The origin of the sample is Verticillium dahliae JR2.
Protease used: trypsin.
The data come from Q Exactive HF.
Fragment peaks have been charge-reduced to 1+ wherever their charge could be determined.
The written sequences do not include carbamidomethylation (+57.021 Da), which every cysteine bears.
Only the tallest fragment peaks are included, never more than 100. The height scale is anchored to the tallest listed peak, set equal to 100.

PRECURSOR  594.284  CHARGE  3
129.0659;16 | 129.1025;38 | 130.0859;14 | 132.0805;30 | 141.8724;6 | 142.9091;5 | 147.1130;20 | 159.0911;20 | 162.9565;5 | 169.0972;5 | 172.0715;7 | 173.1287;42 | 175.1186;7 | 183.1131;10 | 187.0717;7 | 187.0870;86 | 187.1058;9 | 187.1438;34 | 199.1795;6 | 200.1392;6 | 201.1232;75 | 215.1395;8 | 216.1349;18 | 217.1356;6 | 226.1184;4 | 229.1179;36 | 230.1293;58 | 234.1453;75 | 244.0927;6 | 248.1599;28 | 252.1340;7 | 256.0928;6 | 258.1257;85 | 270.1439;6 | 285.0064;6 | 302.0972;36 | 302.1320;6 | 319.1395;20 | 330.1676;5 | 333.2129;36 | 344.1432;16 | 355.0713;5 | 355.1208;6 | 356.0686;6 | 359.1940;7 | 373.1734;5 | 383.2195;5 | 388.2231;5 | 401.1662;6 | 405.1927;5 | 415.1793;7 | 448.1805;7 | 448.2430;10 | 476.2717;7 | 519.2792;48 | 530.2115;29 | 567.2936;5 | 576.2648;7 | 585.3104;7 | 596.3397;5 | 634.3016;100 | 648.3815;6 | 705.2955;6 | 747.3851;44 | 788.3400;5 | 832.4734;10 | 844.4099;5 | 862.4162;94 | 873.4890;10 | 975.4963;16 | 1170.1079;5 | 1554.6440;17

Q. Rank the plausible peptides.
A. AWFGNETLDLDADVSK [high]

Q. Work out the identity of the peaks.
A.
  129.10 y1-H2O
  130.09 y1-NH3
  147.11 y1
  159.09 imm(W)
  172.07 int GN
  187.07 int DA
  187.14 int TL-CO
  201.12 int LD-CO
  215.14 int TL
  216.13 y2-H2O
  217.14 y2-H2O 13C
  229.12 int LD
  230.13 a2
  234.15 y2
  244.09 int NE
  258.13 b2
  302.10 int DAD
  319.14 int FGN
  330.17 int TLD
  333.21 y3
  344.14 int DLD
  373.17 int ADVS
  401.17 int DADV
  405.19 b3
  448.18 int FGNE
  448.24 y4
  519.28 y5
  576.26 b5
  634.30 y6
  705.30 b6
  747.39 y7
  788.34 b7-H2O
  844.41 y8-H2O
  862.42 y8
  975.50 y9